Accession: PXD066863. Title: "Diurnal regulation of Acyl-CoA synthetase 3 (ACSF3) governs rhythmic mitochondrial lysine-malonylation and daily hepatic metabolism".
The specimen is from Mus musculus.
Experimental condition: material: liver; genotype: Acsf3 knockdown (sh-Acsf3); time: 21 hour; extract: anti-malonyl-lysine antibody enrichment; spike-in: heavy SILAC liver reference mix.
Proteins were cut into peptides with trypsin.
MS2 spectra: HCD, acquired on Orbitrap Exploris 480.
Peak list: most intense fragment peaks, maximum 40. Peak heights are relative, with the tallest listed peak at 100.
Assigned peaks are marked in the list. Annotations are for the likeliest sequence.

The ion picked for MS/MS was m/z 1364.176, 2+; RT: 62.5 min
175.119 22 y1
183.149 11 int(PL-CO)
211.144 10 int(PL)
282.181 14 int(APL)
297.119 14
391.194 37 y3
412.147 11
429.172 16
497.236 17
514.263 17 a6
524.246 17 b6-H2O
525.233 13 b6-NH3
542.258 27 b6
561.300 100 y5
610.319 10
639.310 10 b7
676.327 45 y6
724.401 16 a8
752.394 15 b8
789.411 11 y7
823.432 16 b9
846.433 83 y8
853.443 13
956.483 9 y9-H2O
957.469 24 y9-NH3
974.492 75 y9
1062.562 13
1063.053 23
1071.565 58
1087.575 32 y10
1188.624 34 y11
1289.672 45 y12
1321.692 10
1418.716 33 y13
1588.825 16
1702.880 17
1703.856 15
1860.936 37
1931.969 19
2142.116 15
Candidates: {"LDQGGAPLAGTNK[+86.0004]ETTIQGLDGLSER": "high, 99%"}
Formula: C113H187N33O45
Theoretical neutral mass: 2726.3359 Da
Explained intensity: 70%
Measured neutral mass: 2726.337 Da
Stretches of unproven order: L1-A6, G10-K13, G22-L23, S24-E25